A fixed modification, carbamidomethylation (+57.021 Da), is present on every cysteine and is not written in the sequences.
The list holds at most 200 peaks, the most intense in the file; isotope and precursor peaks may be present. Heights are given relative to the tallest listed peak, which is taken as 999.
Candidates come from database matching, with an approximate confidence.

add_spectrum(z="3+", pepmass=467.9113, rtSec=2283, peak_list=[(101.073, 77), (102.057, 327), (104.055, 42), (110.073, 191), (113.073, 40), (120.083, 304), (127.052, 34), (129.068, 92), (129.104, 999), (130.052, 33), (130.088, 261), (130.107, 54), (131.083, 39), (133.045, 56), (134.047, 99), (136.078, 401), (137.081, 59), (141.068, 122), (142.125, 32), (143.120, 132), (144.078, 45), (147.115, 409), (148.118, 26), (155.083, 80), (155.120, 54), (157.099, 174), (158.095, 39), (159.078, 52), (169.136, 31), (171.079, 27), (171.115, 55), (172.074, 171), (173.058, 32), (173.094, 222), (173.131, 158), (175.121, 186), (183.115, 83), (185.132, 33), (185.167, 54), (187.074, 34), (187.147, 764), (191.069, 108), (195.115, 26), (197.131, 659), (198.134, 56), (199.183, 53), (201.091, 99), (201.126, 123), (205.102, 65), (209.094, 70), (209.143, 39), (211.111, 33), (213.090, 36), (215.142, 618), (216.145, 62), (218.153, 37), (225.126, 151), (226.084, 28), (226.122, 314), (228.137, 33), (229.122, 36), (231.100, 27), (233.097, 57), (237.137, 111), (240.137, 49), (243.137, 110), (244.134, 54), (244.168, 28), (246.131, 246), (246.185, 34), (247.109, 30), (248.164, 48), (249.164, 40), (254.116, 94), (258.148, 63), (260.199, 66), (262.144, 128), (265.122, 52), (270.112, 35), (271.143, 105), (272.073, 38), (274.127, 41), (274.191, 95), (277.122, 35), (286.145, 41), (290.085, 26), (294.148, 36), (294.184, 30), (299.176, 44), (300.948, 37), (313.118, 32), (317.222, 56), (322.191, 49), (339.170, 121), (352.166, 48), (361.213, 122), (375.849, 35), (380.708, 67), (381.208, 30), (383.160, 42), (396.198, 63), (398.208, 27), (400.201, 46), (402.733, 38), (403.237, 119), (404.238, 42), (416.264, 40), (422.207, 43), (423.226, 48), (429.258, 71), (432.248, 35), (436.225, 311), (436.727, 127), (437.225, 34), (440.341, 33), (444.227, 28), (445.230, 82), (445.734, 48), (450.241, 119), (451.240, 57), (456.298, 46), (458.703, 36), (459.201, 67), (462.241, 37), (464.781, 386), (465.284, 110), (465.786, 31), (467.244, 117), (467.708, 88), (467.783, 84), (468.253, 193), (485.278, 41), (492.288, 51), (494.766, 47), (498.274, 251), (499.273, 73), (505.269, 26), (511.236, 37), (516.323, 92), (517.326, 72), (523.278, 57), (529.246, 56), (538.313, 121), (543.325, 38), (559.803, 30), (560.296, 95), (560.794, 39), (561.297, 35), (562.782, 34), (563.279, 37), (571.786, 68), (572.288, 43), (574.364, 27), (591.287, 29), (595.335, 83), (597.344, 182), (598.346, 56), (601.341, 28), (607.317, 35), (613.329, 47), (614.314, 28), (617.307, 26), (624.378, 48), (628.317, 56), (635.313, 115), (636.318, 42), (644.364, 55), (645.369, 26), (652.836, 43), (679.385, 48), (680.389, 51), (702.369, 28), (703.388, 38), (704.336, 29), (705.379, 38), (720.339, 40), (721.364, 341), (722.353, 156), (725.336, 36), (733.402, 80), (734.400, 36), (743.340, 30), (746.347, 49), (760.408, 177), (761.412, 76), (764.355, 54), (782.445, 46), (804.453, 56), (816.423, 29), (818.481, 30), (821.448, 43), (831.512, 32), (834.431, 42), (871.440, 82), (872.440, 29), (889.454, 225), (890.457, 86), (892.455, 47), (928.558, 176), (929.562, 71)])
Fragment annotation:
| m/z | ion |
|---|---|
| 147.115 | y1 +K |
| 262.144 | y2 +D |
| 361.213 | y3 +V |
| 498.274 | y4 +H |
| 597.344 | y5 +V |
| 299.176 | y5^2+ |
| 760.408 | y6 +Y |
| 380.708 | y6^2+ |
| 889.454 | y7 +E |
| 445.230 | y7^2+ |
| 494.766 | y8^2+ +V |
| 523.278 | y9^2+ +G |
| 243.137 | b2 +EL |
| 129.104 | y1-H2O |
| 130.088 | y1-NH3 |
| 244.134 | y2-H2O |
| 871.440 | y7-H2O |
| 436.225 | y7-H2O^2+ |
| 571.786 | y10-NH3^2+ |
| 225.126 | b2-H2O |
| 339.170 | b3-H2O |
| 102.057 | a1 |
| 215.142 | a2 |
| 462.241 | parent-NH3^3+ |
| 271.143 | int(NGV) |
| 286.145 | int(GVE) |
| 352.166 | int(HVD) |
| 400.201 | int(YVH) |
| 499.273 | int(YVHV) |
| 529.246 | int(EYVH) |
| 110.073 | immonium H |
| 136.078 | immonium Y |
| 130.107 | y1-H2O M+1 |
| 137.081 | immonium Y M+1 |
| 148.118 | y1 M+1 |
| 216.145 | a2 M+1 |
| 381.208 | y6^2+ M+1 |
| 436.727 | y7-H2O^2+ M+1 |
| 437.225 | y7-H2O^2+ M+2 |
| 445.734 | y7^2+ M+1 |
| 572.288 | y10-NH3^2+ M+1 |
| 598.346 | y5 M+1 |
| 761.412 | y6 M+1 |
| 872.440 | y7-H2O M+1 |
| 890.457 | y7 M+1 |
Sequences that fit: {"ELNGVEYVHVDK": 0.99}
Mods: none; Formula: C62H96N16O21; Theoretical neutral mass: 1400.6936 Da; Error: +13.2 ppm; Matched intensity: 36%; Bonds covered: 10 of 11; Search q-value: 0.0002; From protein: Glycine--tRNA ligase beta subunit (glyS, A0AAW8RCC2); Taxon: Carnobacterium divergens; Neutral mass: 1400.712 Da; Order taken from the database: E1-L2
Probably mixed in: ADKFESAGGIKEPDFEK, charge 4, m/z 467.74; its peaks: b2 187.074, y3 423.226, b5 591.287, y5 635.313, y6 764.355, y7 892.455

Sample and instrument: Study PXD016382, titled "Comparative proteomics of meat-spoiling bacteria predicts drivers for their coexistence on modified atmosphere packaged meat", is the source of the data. The peptides come from proteins digested with trypsin. Data were collected with HCD fragmentation on Q Exactive HF-X.